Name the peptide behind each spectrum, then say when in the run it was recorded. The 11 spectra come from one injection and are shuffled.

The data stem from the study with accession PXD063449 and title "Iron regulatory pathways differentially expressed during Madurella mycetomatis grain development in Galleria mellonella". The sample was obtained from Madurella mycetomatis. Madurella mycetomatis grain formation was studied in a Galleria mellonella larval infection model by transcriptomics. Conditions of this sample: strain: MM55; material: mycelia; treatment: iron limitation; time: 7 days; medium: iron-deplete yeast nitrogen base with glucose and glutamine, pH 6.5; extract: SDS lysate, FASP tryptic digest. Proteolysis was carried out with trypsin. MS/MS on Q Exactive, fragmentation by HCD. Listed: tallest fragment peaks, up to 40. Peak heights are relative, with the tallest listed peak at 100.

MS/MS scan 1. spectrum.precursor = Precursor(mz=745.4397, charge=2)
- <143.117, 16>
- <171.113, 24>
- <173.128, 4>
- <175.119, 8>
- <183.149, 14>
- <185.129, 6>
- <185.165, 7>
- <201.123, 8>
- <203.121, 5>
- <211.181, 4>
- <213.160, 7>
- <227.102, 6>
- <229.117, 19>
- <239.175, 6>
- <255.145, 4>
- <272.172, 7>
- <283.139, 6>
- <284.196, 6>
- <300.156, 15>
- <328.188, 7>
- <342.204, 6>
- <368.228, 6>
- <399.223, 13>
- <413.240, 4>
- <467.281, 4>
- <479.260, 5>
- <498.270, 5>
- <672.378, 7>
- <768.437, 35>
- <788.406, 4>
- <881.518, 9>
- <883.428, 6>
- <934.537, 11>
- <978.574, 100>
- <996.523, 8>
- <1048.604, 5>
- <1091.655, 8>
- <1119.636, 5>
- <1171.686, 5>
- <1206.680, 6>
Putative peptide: AVLDLPIPANLTPR
ID confidence: 99%
Marked peaks:
- <143.117, 16> a2+
- <171.113, 24> b2+
- <173.128, 4> ?
- <175.119, 8> y1+
- <183.149, 14> ?
- <185.129, 6> ?
- <185.165, 7> internal VL-CO
- <201.123, 8> internal LD-CO
- <203.121, 5> ?
- <211.181, 4> ?
- <213.160, 7> internal VL
- <227.102, 6> ?
- <229.117, 19> internal LD
- <239.175, 6> ?
- <255.145, 4> y2-NH3+
- <272.172, 7> y2+
- <283.139, 6> internal PAN
- <284.196, 6> b3+
- <300.156, 15> ?
- <328.188, 7> internal VLD
- <342.204, 6> internal LDL
- <368.228, 6> ?
- <399.223, 13> b4+
- <413.240, 4> ?
- <467.281, 4> ?
- <479.260, 5> ?
- <498.270, 5> ?
- <672.378, 7> ?
- <768.437, 35> y7+
- <788.406, 4> ?
- <881.518, 9> y8+
- <883.428, 6> ?
- <934.537, 11> ?
- <978.574, 100> y9+
- <996.523, 8> ?
- <1048.604, 5> ?
- <1091.655, 8> y10+
- <1119.636, 5> ?
- <1171.686, 5> ?
- <1206.680, 6> y11+
Retention time: 74.9 min

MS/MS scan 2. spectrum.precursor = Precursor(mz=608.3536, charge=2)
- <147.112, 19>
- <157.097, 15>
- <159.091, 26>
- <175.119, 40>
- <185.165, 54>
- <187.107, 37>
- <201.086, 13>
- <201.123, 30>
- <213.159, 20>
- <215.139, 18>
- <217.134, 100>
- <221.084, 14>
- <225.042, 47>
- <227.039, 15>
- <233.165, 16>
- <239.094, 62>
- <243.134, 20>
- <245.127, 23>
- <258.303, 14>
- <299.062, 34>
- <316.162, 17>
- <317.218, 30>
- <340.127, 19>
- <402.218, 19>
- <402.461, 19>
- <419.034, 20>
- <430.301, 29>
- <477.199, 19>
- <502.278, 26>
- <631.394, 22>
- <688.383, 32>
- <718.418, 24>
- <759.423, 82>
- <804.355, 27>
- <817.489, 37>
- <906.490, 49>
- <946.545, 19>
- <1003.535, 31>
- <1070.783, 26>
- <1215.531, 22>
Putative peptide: VLPFAEELGLK
ID confidence: 99%
Marked peaks:
- <147.112, 19> y1+
- <157.097, 15> ?
- <159.091, 26> ?
- <175.119, 40> ?
- <185.165, 54> a2+
- <187.107, 37> ?
- <201.086, 13> ?
- <201.123, 30> ?
- <213.159, 20> b2+
- <215.139, 18> ?
- <217.134, 100> ?
- <221.084, 14> ?
- <225.042, 47> ?
- <227.039, 15> ?
- <233.165, 16> ?
- <239.094, 62> ?
- <243.134, 20> ?
- <245.127, 23> ?
- <258.303, 14> ?
- <299.062, 34> ?
- <316.162, 17> internal PFA
- <317.218, 30> y3+
- <340.127, 19> ?
- <402.218, 19> ?
- <402.461, 19> ?
- <419.034, 20> ?
- <430.301, 29> y4+
- <477.199, 19> internal FAEE
- <502.278, 26> y9++
- <631.394, 22> ?
- <688.383, 32> y6+
- <718.418, 24> ?
- <759.423, 82> y7+
- <804.355, 27> ?
- <817.489, 37> ?
- <906.490, 49> y8+
- <946.545, 19> ?
- <1003.535, 31> y9+
- <1070.783, 26> ?
- <1215.531, 22> ?
Retention time: 70.5 min

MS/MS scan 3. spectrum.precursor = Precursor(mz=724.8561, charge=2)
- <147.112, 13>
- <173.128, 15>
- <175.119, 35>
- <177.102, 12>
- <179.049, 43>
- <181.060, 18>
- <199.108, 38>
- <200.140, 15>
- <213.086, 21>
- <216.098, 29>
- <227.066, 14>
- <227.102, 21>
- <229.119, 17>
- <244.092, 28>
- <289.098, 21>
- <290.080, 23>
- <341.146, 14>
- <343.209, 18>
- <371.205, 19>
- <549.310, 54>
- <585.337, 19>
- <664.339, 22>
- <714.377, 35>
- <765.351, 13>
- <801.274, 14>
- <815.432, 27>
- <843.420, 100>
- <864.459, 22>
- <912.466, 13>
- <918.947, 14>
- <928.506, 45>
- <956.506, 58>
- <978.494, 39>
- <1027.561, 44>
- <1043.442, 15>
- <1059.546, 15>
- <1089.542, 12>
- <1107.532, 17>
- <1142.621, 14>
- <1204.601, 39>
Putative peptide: RVDTLEELVSQC[Carbamidomethyl]
ID confidence: 99%
Marked peaks:
- <147.112, 13> ?
- <173.128, 15> ?
- <175.119, 35> ?
- <177.102, 12> ?
- <179.049, 43> y1+
- <181.060, 18> ?
- <199.108, 38> ?
- <200.140, 15> ?
- <213.086, 21> ?
- <216.098, 29> ?
- <227.066, 14> ?
- <227.102, 21> ?
- <229.119, 17> ?
- <244.092, 28> ?
- <289.098, 21> y2-H2O+
- <290.080, 23> y2-NH3+
- <341.146, 14> ?
- <343.209, 18> a3+
- <371.205, 19> b3+
- <549.310, 54> ?
- <585.337, 19> b5+
- <664.339, 22> ?
- <714.377, 35> b6+
- <765.351, 13> ?
- <801.274, 14> ?
- <815.432, 27> a7+
- <843.420, 100> b7+
- <864.459, 22> ?
- <912.466, 13> ?
- <918.947, 14> ?
- <928.506, 45> a8+
- <956.506, 58> b8+
- <978.494, 39> ?
- <1027.561, 44> ?
- <1043.442, 15> ?
- <1059.546, 15> ?
- <1089.542, 12> ?
- <1107.532, 17> ?
- <1142.621, 14> ?
- <1204.601, 39> ?
Retention time: 55.9 min

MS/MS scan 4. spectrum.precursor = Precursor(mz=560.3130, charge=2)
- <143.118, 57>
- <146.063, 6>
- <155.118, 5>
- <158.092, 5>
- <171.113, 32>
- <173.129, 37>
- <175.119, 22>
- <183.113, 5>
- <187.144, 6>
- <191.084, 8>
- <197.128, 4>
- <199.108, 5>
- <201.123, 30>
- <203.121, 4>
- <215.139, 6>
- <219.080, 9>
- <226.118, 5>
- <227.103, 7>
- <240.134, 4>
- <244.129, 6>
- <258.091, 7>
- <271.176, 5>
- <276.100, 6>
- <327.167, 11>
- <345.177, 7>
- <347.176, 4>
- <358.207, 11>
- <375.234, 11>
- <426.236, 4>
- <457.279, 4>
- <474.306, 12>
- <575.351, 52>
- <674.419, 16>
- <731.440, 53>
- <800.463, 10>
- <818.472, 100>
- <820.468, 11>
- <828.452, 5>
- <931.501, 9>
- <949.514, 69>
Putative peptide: AVMSGVTVSLR
ID confidence: 99%
Marked peaks:
- <143.118, 57> a2+
- <146.063, 6> ?
- <155.118, 5> ?
- <158.092, 5> y1-NH3+
- <171.113, 32> b2+
- <173.129, 37> internal VT-CO
- <175.119, 22> y1+
- <183.113, 5> internal VT-H2O
- <187.144, 6> ?
- <191.084, 8> internal MS-CO
- <197.128, 4> ?
- <199.108, 5> ?
- <201.123, 30> internal VT
- <203.121, 4> ?
- <215.139, 6> ?
- <219.080, 9> internal MS
- <226.118, 5> internal SGV-H2O
- <227.103, 7> ?
- <240.134, 4> ?
- <244.129, 6> internal SGV
- <258.091, 7> internal MSG-H2O
- <271.176, 5> y2-NH3+
- <276.100, 6> internal MSG
- <327.167, 11> ?
- <345.177, 7> internal SGVT
- <347.176, 4> ?
- <358.207, 11> y3-NH3+
- <375.234, 11> y3+
- <426.236, 4> ?
- <457.279, 4> y4-NH3+
- <474.306, 12> y4+
- <575.351, 52> y5+
- <674.419, 16> y6+
- <731.440, 53> y7+
- <800.463, 10> y8-H2O+
- <818.472, 100> y8+
- <820.468, 11> ?
- <828.452, 5> ?
- <931.501, 9> y9-H2O+
- <949.514, 69> y9+
Retention time: 39.4 min

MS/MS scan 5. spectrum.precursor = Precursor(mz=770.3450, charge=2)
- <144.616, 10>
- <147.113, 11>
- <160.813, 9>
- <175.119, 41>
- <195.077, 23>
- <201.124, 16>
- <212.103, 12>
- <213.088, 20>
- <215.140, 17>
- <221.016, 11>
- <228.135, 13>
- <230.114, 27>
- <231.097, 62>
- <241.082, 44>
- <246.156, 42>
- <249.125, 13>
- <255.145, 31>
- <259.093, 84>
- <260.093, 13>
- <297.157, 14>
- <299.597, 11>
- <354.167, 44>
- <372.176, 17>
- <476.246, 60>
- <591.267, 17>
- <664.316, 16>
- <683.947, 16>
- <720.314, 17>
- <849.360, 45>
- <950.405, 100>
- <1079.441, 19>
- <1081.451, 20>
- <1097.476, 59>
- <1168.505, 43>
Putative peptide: EELAFTEEDTEAR
ID confidence: 99%
Marked peaks:
- <144.616, 10> ?
- <147.113, 11> ?
- <160.813, 9> ?
- <175.119, 41> y1+
- <195.077, 23> ?
- <201.124, 16> ?
- <212.103, 12> ?
- <213.088, 20> ?
- <215.140, 17> ?
- <221.016, 11> ?
- <228.135, 13> ?
- <230.114, 27> ?
- <231.097, 62> a2+
- <241.082, 44> b2-H2O+
- <246.156, 42> y2+
- <249.125, 13> internal FT
- <255.145, 31> ?
- <259.093, 84> b2+
- <260.093, 13> ?
- <297.157, 14> ?
- <299.597, 11> ?
- <354.167, 44> b3-H2O+
- <372.176, 17> b3+
- <476.246, 60> y4+
- <591.267, 17> y5+
- <664.316, 16> ?
- <683.947, 16> ?
- <720.314, 17> y6+
- <849.360, 45> y7+
- <950.405, 100> y8+
- <1079.441, 19> ?
- <1081.451, 20> ?
- <1097.476, 59> y9+
- <1168.505, 43> y10+
Retention time: 36.5 min

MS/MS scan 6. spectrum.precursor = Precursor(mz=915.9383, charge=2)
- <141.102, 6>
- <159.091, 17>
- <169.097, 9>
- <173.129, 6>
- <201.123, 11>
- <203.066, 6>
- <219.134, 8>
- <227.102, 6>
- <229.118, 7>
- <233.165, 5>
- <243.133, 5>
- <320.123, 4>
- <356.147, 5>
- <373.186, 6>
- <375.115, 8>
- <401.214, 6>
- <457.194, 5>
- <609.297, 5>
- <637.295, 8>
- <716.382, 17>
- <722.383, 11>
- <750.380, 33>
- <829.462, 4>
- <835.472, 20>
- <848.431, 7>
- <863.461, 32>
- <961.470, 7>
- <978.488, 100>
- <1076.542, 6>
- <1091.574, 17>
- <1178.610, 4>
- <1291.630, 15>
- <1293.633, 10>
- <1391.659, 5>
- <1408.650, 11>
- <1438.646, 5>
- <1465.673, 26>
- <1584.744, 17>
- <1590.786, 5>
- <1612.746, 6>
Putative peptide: RSEYTLIDISDDGFLS
ID confidence: 99%
Marked peaks:
- <141.102, 6> ?
- <159.091, 17> ?
- <169.097, 9> ?
- <173.129, 6> ?
- <201.123, 11> y2-H2O+
- <203.066, 6> internal SD
- <219.134, 8> y2+
- <227.102, 6> ?
- <229.118, 7> internal ID
- <233.165, 5> ?
- <243.133, 5> ?
- <320.123, 4> internal DGF
- <356.147, 5> ?
- <373.186, 6> b3+
- <375.115, 8> internal SDDG
- <401.214, 6> ?
- <457.194, 5> ?
- <609.297, 5> a5+
- <637.295, 8> b5+
- <716.382, 17> ?
- <722.383, 11> a6+
- <750.380, 33> b6+
- <829.462, 4> ?
- <835.472, 20> a7+
- <848.431, 7> ?
- <863.461, 32> b7+
- <961.470, 7> b8-NH3+
- <978.488, 100> b8+
- <1076.542, 6> ?
- <1091.574, 17> b9+
- <1178.610, 4> b10+
- <1291.630, 15> ?
- <1293.633, 10> b11+
- <1391.659, 5> ?
- <1408.650, 11> b12+
- <1438.646, 5> ?
- <1465.673, 26> b13+
- <1584.744, 17> ?
- <1590.786, 5> ?
- <1612.746, 6> b14+
Retention time: 80.0 min

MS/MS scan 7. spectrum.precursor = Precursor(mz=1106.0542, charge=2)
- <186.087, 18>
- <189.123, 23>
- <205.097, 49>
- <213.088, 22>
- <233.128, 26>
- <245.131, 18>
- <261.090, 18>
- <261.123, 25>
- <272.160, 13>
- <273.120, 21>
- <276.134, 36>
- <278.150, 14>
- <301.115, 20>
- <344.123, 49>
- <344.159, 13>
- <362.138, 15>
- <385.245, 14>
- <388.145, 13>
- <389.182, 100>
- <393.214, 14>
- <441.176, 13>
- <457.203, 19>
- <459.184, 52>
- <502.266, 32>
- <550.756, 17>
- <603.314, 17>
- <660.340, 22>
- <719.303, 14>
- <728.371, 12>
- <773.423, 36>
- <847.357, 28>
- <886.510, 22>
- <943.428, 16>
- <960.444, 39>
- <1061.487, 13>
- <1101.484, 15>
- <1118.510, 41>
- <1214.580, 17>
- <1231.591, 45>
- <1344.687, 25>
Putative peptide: ASNADPYQITGIIMETIFGAV
ID confidence: 99%
Marked peaks:
- <186.087, 18> ?
- <189.123, 23> y2+
- <205.097, 49> ?
- <213.088, 22> ?
- <233.128, 26> ?
- <245.131, 18> ?
- <261.090, 18> ?
- <261.123, 25> ?
- <272.160, 13> internal ITG
- <273.120, 21> b3+
- <276.134, 36> internal FGA
- <278.150, 14> ?
- <301.115, 20> internal NAD
- <344.123, 49> ?
- <344.159, 13> b4+
- <362.138, 15> internal MET
- <385.245, 14> internal ITGI
- <388.145, 13> internal SNAD
- <389.182, 100> internal PYQ
- <393.214, 14> y4+
- <441.176, 13> b5-H2O+
- <457.203, 19> ?
- <459.184, 52> b5+
- <502.266, 32> internal PYQI
- <550.756, 17> ?
- <603.314, 17> internal PYQIT
- <660.340, 22> internal PYQITG
- <719.303, 14> b7+
- <728.371, 12> ?
- <773.423, 36> ?
- <847.357, 28> b8+
- <886.510, 22> ?
- <943.428, 16> b9-NH3+
- <960.444, 39> b9+
- <1061.487, 13> b10+
- <1101.484, 15> b11-NH3+
- <1118.510, 41> b11+
- <1214.580, 17> b12-NH3+
- <1231.591, 45> b12+
- <1344.687, 25> b13+
Retention time: 111.6 min

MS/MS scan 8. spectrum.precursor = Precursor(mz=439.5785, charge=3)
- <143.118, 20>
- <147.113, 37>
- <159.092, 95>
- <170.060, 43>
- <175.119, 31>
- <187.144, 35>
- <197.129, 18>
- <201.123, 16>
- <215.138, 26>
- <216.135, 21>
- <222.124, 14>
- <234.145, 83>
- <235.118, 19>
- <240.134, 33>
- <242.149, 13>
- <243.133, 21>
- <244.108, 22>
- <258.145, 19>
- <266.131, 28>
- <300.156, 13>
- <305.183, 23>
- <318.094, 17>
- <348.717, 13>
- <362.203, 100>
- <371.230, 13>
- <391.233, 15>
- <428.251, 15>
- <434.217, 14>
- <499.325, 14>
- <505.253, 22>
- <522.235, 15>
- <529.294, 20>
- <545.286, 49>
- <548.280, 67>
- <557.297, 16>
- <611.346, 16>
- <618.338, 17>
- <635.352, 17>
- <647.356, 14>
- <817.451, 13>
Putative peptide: IEKEGLVWGASK
ID confidence: 99%
Marked peaks:
- <143.118, 20> ?
- <147.113, 37> y1+
- <159.092, 95> imm. W
- <170.060, 43> ?
- <175.119, 31> ?
- <187.144, 35> ?
- <197.129, 18> ?
- <201.123, 16> ?
- <215.138, 26> a2+
- <216.135, 21> y2-H2O+
- <222.124, 14> ?
- <234.145, 83> y2+
- <235.118, 19> ?
- <240.134, 33> internal EK-H2O
- <242.149, 13> ?
- <243.133, 21> b2+
- <244.108, 22> internal WG
- <258.145, 19> internal EK
- <266.131, 28> y5-NH3++
- <300.156, 13> internal EGL
- <305.183, 23> y3+
- <318.094, 17> ?
- <348.717, 13> ?
- <362.203, 100> y4+
- <371.230, 13> b3+
- <391.233, 15> ?
- <428.251, 15> internal KEGL
- <434.217, 14> ?
- <499.325, 14> ?
- <505.253, 22> ?
- <522.235, 15> ?
- <529.294, 20> y10-NH3++
- <545.286, 49> ?
- <548.280, 67> y5+
- <557.297, 16> b5+
- <611.346, 16> ?
- <618.338, 17> ?
- <635.352, 17> ?
- <647.356, 14> y6+
- <817.451, 13> y8+
Retention time: 27.3 min

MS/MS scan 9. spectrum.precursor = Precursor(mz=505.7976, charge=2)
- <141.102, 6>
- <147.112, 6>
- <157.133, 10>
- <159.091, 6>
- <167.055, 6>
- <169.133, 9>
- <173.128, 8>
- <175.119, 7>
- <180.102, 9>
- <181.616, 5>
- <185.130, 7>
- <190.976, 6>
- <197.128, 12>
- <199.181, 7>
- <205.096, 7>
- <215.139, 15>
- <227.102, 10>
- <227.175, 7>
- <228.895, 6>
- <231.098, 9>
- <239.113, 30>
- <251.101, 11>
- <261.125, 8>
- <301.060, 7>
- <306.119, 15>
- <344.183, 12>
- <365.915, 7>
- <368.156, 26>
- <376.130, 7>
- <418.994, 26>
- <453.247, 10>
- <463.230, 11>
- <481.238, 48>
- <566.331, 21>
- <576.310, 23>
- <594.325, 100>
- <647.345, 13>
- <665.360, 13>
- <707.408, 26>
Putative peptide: HTELLIAIT
ID confidence: 95%
Marked peaks:
- <141.102, 6> ?
- <147.112, 6> ?
- <157.133, 10> internal IA-CO
- <159.091, 6> ?
- <167.055, 6> ?
- <169.133, 9> ?
- <173.128, 8> ?
- <175.119, 7> ?
- <180.102, 9> ?
- <181.616, 5> ?
- <185.130, 7> internal IA
- <190.976, 6> ?
- <197.128, 12> ?
- <199.181, 7> internal LL-CO
- <205.096, 7> ?
- <215.139, 15> y2-H2O+
- <227.102, 10> ?
- <227.175, 7> internal LL
- <228.895, 6> ?
- <231.098, 9> internal TE
- <239.113, 30> b2+
- <251.101, 11> ?
- <261.125, 8> ?
- <301.060, 7> ?
- <306.119, 15> ?
- <344.183, 12> internal TEL
- <365.915, 7> ?
- <368.156, 26> b3+
- <376.130, 7> ?
- <418.994, 26> ?
- <453.247, 10> a4+
- <463.230, 11> b4-H2O+
- <481.238, 48> b4+
- <566.331, 21> a5+
- <576.310, 23> b5-H2O+
- <594.325, 100> b5+
- <647.345, 13> ?
- <665.360, 13> ?
- <707.408, 26> b6+
Retention time: 54.9 min

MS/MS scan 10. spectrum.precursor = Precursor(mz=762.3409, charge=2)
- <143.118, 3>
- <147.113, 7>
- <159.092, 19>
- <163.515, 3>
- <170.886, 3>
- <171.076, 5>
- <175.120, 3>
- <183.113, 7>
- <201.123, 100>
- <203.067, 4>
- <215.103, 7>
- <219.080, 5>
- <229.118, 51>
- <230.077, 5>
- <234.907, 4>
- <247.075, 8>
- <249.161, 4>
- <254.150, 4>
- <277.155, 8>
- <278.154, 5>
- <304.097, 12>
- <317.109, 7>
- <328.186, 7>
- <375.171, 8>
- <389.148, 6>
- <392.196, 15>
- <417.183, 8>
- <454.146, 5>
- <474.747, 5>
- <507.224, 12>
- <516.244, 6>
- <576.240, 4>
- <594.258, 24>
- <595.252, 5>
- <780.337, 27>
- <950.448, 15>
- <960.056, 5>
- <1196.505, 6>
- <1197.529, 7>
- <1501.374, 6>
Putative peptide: DLVDMGLWSDNMK
ID confidence: 90%
Marked peaks:
- <143.118, 3> ?
- <147.113, 7> y1+
- <159.092, 19> imm. W
- <163.515, 3> ?
- <170.886, 3> ?
- <171.076, 5> ?
- <175.120, 3> ?
- <183.113, 7> ?
- <201.123, 100> a2+
- <203.067, 4> internal SD
- <215.103, 7> internal VD
- <219.080, 5> internal DM-CO
- <229.118, 51> b2+
- <230.077, 5> internal DN
- <234.907, 4> ?
- <247.075, 8> internal DM
- <249.161, 4> ?
- <254.150, 4> ?
- <277.155, 8> ?
- <278.154, 5> y2+
- <304.097, 12> internal DMG
- <317.109, 7> internal SDN
- <328.186, 7> b3+
- <375.171, 8> y3-NH3+
- <389.148, 6> internal WSD
- <392.196, 15> y3+
- <417.183, 8> internal DMGL
- <454.146, 5> ?
- <474.747, 5> ?
- <507.224, 12> y4+
- <516.244, 6> ?
- <576.240, 4> y5-H2O+
- <594.258, 24> y5+
- <595.252, 5> ?
- <780.337, 27> y6+
- <950.448, 15> y8+
- <960.056, 5> ?
- <1196.505, 6> y10+
- <1197.529, 7> ?
- <1501.374, 6> ?
Retention time: 77.8 min

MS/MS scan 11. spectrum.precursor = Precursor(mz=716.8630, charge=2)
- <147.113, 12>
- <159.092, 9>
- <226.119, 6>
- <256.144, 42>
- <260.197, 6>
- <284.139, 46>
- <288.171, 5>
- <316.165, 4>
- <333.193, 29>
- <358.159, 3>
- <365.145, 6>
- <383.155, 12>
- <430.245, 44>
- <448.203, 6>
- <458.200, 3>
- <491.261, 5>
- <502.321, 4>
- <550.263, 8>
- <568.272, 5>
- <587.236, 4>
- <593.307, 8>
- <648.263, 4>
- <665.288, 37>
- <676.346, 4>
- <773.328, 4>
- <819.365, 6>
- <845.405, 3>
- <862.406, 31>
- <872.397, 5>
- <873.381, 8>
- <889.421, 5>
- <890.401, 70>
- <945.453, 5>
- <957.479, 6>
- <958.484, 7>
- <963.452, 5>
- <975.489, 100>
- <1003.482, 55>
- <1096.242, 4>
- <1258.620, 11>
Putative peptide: YTERDPGAIPWK
ID confidence: 99%
Marked peaks:
- <147.113, 12> y1+
- <159.092, 9> imm. W
- <226.119, 6> internal PGA
- <256.144, 42> internal PW-CO
- <260.197, 6> ?
- <284.139, 46> internal PW
- <288.171, 5> ?
- <316.165, 4> y2-NH3+
- <333.193, 29> y2+
- <358.159, 3> ?
- <365.145, 6> ?
- <383.155, 12> ?
- <430.245, 44> y3+
- <448.203, 6> ?
- <458.200, 3> ?
- <491.261, 5> ?
- <502.321, 4> ?
- <550.263, 8> b4+
- <568.272, 5> ?
- <587.236, 4> ?
- <593.307, 8> ?
- <648.263, 4> b5-NH3+
- <665.288, 37> b5+
- <676.346, 4> ?
- <773.328, 4> ?
- <819.365, 6> b7+
- <845.405, 3> ?
- <862.406, 31> a8+
- <872.397, 5> b8-H2O+
- <873.381, 8> b8-NH3+
- <889.421, 5> ?
- <890.401, 70> b8+
- <945.453, 5> ?
- <957.479, 6> ?
- <958.484, 7> ?
- <963.452, 5> ?
- <975.489, 100> a9+
- <1003.482, 55> b9+
- <1096.242, 4> ?
- <1258.620, 11> ?
Retention time: 29.6 min